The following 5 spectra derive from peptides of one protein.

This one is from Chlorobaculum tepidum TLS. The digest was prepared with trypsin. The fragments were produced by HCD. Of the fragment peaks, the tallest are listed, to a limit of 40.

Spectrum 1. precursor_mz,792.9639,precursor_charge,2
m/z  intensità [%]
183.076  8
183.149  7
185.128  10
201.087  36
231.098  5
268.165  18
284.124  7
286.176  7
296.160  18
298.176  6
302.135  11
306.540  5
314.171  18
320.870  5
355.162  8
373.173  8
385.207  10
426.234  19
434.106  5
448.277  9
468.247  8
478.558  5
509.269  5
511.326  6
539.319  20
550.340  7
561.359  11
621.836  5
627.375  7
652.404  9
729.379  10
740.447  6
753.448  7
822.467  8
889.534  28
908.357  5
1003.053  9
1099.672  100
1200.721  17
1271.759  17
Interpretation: EAIATPISQIITSIK
Estimated confidence: 0.99
Alternatives: none
Fragment annotation:
  183.076 b2-H2O
  185.128 internal AI
  201.087 b2
  286.176 a3
  296.160 b3-H2O
  298.176 internal PIS
  314.171 b3
  385.207 b4
  426.234 internal PISQ
  448.277 y4
  468.247 b5-H2O
  539.319 internal PISQI
  550.340 y10(2+)
  561.359 y5
  627.375 y12-H2O(2+)
  652.404 internal PISQII
  889.534 y8
  1099.672 y10
  1200.721 y11
  1271.759 y12

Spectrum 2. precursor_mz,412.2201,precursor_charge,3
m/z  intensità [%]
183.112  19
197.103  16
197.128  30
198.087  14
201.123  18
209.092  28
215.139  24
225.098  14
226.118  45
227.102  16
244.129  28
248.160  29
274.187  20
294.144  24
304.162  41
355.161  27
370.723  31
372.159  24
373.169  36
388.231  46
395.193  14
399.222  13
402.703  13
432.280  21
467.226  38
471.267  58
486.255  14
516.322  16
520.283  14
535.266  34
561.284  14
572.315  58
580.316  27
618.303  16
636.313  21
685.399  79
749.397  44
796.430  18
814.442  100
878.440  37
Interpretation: LDKELTM[+15.9949]NVR
Estimated confidence: 0.99
Alternatives: none
Fragment annotation:
  201.123 a2
  274.187 y2
  355.161 internal DKE-H2O
  373.169 internal DKE
  388.231 y3
  471.267 y4-CH4SO
  486.255 b4
  535.266 y4
  561.284 y9(2+)
  572.315 y5-CH4SO
  618.303 y5-H2O
  636.313 y5
  685.399 y6-CH4SO
  749.397 y6
  814.442 y7-CH4SO
  878.440 y7

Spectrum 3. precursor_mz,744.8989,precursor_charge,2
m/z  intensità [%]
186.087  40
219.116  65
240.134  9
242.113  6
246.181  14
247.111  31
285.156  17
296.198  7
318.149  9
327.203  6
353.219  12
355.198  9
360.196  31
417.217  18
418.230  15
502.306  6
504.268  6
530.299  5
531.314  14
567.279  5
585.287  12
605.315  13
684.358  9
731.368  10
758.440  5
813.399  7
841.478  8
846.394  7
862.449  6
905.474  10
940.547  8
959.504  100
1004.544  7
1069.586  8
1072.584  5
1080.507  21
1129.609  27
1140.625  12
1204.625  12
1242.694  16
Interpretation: M[+15.9949]VIGIPSGITEVEK
Estimated confidence: 0.98
Alternatives: none
Fragment annotation:
  219.116 a2
  242.113 internal PSG
  247.111 b2
  296.198 b3-CH4SO
  353.219 b4-CH4SO
  355.198 internal GIPS
  360.196 b3
  417.217 b4
  502.306 a5
  504.268 y4
  530.299 b5
  585.287 internal PSGITE
  605.315 y5
  862.449 y8
  959.504 y9
  1072.584 y10
  1129.609 y11
  1242.694 y12
Probably co-isolated: ANVAEVM[+15.9949]NIIGDVK/2 at m/z 744.89, with b2 186.087, y2 246.181, b3 285.156, y4 418.230, y5 531.314, y7 758.440, y8 905.474, y9 1004.544, y11 1204.625

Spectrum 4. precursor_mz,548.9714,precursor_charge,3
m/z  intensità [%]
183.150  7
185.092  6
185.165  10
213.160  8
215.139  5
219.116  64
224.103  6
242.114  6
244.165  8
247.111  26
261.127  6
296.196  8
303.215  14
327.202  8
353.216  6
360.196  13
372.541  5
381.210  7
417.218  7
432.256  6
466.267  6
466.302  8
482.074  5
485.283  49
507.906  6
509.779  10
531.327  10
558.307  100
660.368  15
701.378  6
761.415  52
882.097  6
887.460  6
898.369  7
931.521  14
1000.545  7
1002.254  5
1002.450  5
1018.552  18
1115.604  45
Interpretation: M[+15.9949]VIGIPSGITEVEKR
Estimated confidence: 0.99
Alternatives: none
Fragment annotation:
  185.092 internal PS
  185.165 internal VI-CO
  213.160 internal VI
  215.139 internal IT
  219.116 a2
  224.103 internal PSG-H2O
  242.114 internal PSG
  247.111 b2
  296.196 b3-CH4SO
  303.215 y2
  353.216 b4-CH4SO
  360.196 b3
  381.210 y6(2+)
  417.218 b4
  432.256 y3
  466.267 y8(2+)
  466.302 b5-CH4SO
  509.779 y9(2+)
  531.327 y4
  558.307 y10(2+)
  660.368 y5
  761.415 y6
  931.521 y8
  1000.545 y9-H2O
  1018.552 y9
  1115.604 y10

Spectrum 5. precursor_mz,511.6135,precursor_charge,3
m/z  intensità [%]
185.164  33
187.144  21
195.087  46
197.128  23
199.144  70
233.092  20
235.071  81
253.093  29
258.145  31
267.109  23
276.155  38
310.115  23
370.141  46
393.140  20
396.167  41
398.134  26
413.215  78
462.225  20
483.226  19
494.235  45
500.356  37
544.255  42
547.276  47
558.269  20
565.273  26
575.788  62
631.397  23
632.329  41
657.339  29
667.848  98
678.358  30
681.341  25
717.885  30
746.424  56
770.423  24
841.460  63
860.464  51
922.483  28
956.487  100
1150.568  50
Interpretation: VVAIGHDALLMHEK
Estimated confidence: 0.99
Alternatives: none
Fragment annotation:
  195.087 internal GH
  199.144 b2
  253.093 internal HD
  258.145 y2-H2O
  267.109 internal HE
  276.155 y2
  310.115 internal GHD
  413.215 y3
  544.255 y4
  547.276 y9(2+)
  575.788 y10(2+)
  632.329 y11(2+)
  657.339 y5
  667.848 y12(2+)
  770.423 y6
  841.460 y7
  956.487 y8
  1150.568 y10

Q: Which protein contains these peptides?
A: Cell shape-determining protein MreB (mreB-1, Q8KEY5).

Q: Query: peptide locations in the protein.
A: VVAIGHDALLMHEK (46-59), MVIGIPSGITEVEK (103-116), MVIGIPSGITEVEKR (103-117), LDKELTMNVR (221-230), EAIATPISQIITSIK (251-265).

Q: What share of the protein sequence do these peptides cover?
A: A total of 54 of 342 residues (16%).